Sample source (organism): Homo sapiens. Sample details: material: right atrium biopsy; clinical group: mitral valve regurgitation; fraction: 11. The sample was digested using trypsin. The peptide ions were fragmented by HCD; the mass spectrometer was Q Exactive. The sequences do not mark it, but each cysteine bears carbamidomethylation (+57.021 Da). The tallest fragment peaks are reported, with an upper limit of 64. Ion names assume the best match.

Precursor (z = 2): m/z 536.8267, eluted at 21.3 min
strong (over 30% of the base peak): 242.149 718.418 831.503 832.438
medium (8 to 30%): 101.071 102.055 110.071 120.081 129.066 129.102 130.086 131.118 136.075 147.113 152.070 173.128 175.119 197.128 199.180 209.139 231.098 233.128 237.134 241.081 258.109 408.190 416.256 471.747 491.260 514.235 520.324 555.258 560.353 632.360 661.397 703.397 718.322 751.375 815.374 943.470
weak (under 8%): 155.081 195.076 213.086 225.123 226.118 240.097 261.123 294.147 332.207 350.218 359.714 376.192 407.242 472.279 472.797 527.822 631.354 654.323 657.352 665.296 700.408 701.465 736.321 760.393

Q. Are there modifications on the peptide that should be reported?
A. The answer is no.

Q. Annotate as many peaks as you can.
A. {"y1": 175.119, "y5": 560.353, "y6": 661.397, "y7": 718.418, "y7 2+": 359.714, "y8": 831.503, "y8 2+": 416.256, "y9 2+": 472.797, "b2": 129.066, "b3": 242.149, "b8": 657.352, "y7-H2O": 700.408, "a2": 101.071, "precursor-H2O 2+": 527.822}

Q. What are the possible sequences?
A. GALLGTSGLKR
Estimated confidence: confident
Other possibilities: nothing close

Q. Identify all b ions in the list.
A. b2, b3 and b8.